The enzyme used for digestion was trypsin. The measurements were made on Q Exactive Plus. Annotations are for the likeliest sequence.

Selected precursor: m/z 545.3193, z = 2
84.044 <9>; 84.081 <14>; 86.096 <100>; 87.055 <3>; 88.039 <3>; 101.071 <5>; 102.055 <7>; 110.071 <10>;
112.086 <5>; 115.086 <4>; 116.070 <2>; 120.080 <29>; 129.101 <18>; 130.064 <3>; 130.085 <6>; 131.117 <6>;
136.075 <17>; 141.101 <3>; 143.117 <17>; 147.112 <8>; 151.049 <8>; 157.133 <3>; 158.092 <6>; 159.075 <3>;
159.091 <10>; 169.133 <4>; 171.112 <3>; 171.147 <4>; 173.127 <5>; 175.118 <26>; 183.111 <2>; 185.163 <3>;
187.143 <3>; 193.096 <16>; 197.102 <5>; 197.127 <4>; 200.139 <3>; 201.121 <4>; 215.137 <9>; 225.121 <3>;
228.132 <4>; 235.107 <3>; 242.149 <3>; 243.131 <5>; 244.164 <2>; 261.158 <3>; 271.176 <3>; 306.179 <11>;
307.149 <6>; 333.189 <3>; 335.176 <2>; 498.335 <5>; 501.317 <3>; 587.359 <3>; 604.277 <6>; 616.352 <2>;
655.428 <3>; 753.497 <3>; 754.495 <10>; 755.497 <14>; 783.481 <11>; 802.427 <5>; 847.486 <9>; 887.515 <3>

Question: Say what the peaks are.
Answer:
175.12,y1 +R
498.34,y4 +PLL
243.13,b2 +IE
802.43,b7
158.09,y1-NH3
271.18,y2-NH3
225.12,b2-H2O
215.14,a2
84.04,imm. E-H2O
86.10,imm. L/I
102.06,imm. E
112.09,imm. R-NH3
120.08,imm. F

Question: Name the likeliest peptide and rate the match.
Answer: {"IETTFPLLR": "90%"}